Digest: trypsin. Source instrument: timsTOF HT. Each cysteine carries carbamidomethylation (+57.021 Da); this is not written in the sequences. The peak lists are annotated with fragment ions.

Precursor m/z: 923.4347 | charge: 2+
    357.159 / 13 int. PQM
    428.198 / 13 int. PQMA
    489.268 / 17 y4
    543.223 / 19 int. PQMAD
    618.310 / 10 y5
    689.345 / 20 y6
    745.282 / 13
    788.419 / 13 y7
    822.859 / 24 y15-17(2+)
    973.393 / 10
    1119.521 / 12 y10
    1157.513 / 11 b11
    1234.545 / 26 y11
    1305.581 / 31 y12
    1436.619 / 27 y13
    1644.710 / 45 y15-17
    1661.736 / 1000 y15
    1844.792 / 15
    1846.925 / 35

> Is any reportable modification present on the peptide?
The answer is no.

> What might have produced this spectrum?
AIPQMADSDEVAENIDK 99%

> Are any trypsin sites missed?
Missed cleavages: none.